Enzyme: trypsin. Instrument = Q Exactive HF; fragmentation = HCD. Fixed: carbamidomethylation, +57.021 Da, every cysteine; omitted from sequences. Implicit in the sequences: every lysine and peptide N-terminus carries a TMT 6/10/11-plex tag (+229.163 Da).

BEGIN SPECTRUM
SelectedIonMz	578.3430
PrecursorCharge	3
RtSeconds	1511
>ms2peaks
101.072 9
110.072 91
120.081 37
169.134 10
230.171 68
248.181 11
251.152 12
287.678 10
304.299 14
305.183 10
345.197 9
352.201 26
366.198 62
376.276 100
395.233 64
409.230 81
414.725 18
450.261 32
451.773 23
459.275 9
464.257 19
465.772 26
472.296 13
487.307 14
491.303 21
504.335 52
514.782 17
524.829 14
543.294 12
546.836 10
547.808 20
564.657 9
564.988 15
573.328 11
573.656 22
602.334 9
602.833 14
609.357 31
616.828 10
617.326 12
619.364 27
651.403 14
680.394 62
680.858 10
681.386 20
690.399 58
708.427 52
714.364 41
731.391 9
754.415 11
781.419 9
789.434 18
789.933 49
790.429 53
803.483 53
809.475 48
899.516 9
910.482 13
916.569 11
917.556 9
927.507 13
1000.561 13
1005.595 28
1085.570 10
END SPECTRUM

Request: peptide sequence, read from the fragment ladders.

Precursor m/z = 578.3430, charge = 3+, neutral mass = 1732.007 Da.

y series from the C-terminal end, starting value H2O + H+ (19.018):
y1 376.276: +357.258 = K(+229.16)
y2 491.303: +115.027 = D
y3 619.364: +128.061 = Q
y4 690.399: +71.035 = A
y5 803.483: +113.084 = L/I
y6 916.569: +113.086 = L/I
Gap between the last y ion and the whole peptide (MH+): 816.45 = a gap that this step does not resolve

b ladder (N-terminus first), start = proton (1.007):
b2 472.296: +471.289 = possibly E + L/I, after taking off the terminal +229.16
b3 609.357: +137.061 = H
b4 680.394: +71.037 = A

Joining the ladders at b 680.394 and y 916.569: 137.06 = H

The steps fix [471.289]HAHLLAQDK, where a mass stands for residues that they leave open. Leu and Ile weigh the same, so both are written L.

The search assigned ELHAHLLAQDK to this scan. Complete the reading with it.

- (+229.16)-EL: calculated 471.290, observed 471.289
The peptide's calculated mass is 1732.004 Da.

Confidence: near certain
Fragment ions: 376.276 -> y1+ +K; 491.303 -> y2+ +D; 619.364 -> y3+ +Q; 690.399 -> y4+ +A; 803.483 -> y5+ +L; 916.569 -> y6+ +L; 472.296 -> b2+ +EL; 609.357 -> b3+ +H; 305.183 -> b3++; 680.394 -> b4+ +A; 409.230 -> b5++ +H; 465.772 -> b6++ +L; 602.334 -> y3-NH3+; 101.072 -> imm(Q); 110.072 -> imm(H); 230.171 -> intact tag
Looks chimeric with: DRTEPVTGFQK, charge 3, m/z 579.33; its peaks: 504.335 -> y2+; 651.403 -> y3+; 708.427 -> y4+; 731.391 -> b4+; 809.475 -> y5+; 927.507 -> b6+; 1005.595 -> y7+